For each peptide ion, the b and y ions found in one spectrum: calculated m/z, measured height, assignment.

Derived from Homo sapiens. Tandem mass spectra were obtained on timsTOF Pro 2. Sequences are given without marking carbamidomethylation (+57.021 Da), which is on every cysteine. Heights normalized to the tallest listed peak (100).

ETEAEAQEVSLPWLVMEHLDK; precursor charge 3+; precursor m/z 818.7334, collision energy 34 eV
431.177 (int. 74) b4 / 492.763 (int. 68) y8^2 / 512.283 (int. 56) y4 / 631.257 (int. 26) b6 / 634.329 (int. 83) y10^2
734.387 (int. 64) y12^2 / 759.316 (int. 58) b7 / 772.366 (int. 26) y6 / 783.921 (int. 67) y13^2 / 871.434 (int. 18) y7
888.358 (int. 48) b8 / 912.472 (int. 82) y15^2 / 947.990 (int. 59) y16^2 / 987.427 (int. 47) b9 / 1012.512 (int. 79) y17^2
1048.030 (int. 100) y18^2 / 1112.551 (int. 66) y19^2 / 1170.598 (int. 88) y9 / 1267.650 (int. 15) y10

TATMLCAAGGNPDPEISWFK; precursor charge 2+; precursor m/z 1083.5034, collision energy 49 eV
274.140 (int. 40) b3 / 294.181 (int. 38) y2 / 405.180 (int. 83) b4 / 480.261 (int. 35) y3 / 518.264 (int. 69) b5
567.293 (int. 56) y4 / 678.295 (int. 40) b6 / 680.377 (int. 11) y5 / 749.332 (int. 52) b7 / 820.369 (int. 37) b8
877.391 (int. 53) b9 / 906.472 (int. 83) y7 / 1021.499 (int. 58) y8 / 1048.455 (int. 100) b11 / 1118.552 (int. 26) y9
1232.595 (int. 30) y10 / 1260.535 (int. 15) b13 / 1289.616 (int. 50) y11 / 1346.638 (int. 21) y12 / 1417.675 (int. 19) y13

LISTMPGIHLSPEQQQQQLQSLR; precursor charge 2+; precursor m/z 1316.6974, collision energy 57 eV
227.175 (int. 83) b2 / 415.255 (int. 100) b4 / 700.370 (int. 81) b7 / 744.436 (int. 66) y6 / 813.454 (int. 57) b8
950.513 (int. 37) b9 / 1000.553 (int. 60) y8 / 1256.671 (int. 60) y10

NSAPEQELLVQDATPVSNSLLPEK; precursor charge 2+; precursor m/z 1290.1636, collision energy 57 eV
373.208 (int. 41) y3 / 499.215 (int. 93) b5 / 686.408 (int. 63) y6 / 756.316 (int. 43) b7 / 869.400 (int. 25) b8
887.483 (int. 93) y8 / 982.484 (int. 49) b9 / 1081.552 (int. 100) b10 / 1083.604 (int. 50) y10 / 1184.652 (int. 57) y11

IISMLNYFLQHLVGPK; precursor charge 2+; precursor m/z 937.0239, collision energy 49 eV
301.187 (int. 53) y3 / 400.255 (int. 67) y4 / 445.248 (int. 100) b4 / 513.340 (int. 63) y5 / 558.332 (int. 74) b5
650.398 (int. 90) y6 / 672.375 (int. 50) b6 / 778.457 (int. 100) y7 / 835.438 (int. 74) b7 / 891.541 (int. 52) y8
1038.609 (int. 79) y9 / 1201.673 (int. 61) y10 / 1315.716 (int. 52) y11 / 1428.800 (int. 31) y12 / 1646.872 (int. 29) y14

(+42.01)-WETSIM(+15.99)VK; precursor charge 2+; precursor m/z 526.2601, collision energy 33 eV
358.140 (int. 97) b2 / 459.187 (int. 56) b3 / 593.333 (int. 34) y5 / 659.304 (int. 27) b5 / 694.380 (int. 100) y6
806.339 (int. 56) b6